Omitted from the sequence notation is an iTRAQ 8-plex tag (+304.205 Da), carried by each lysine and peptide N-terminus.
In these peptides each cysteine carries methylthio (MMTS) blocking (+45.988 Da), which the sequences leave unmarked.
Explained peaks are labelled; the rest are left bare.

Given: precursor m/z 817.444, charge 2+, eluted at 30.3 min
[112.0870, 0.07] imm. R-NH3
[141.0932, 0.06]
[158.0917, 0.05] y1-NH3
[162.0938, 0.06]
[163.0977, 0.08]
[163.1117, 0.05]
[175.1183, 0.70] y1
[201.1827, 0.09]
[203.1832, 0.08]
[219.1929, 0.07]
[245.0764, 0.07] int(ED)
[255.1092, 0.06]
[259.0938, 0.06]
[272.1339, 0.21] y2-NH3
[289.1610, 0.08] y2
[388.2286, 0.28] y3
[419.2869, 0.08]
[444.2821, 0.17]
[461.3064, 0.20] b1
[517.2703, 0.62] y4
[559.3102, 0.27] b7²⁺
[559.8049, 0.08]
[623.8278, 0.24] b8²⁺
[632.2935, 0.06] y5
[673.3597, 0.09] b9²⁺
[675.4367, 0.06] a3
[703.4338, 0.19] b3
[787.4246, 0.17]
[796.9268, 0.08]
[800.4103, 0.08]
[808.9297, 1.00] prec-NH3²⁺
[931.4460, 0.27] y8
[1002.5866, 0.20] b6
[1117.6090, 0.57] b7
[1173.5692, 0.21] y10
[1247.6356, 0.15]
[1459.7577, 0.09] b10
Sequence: RIEGLEDEVNR (very high, 99%)
Modified residues: only the fixed ones | Elemental formula: C61[13C]7H116N21[15N]O24 | Matched intensity: 80% | Backbone bonds with an ion: 7 of 10 | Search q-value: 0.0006 | From protein: Intermediate filament protein ifa-1 (ifa-1, A0A0V1F7E5) | Protein positions: 251-261 | Observed mass: 1632.873 Da | Order taken from the database: I2-E3, G4-E6

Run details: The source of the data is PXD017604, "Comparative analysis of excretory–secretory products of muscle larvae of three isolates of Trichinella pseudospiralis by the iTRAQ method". The sample was taken from Trichinella pseudospiralis. Experimental condition: material: excretory-secretory products of muscle larvae; time: muscle larva stage; isolates mixed: USA, Australia, Russia (2 channels each). The enzyme used for digestion was trypsin. Recorded on Q Exactive.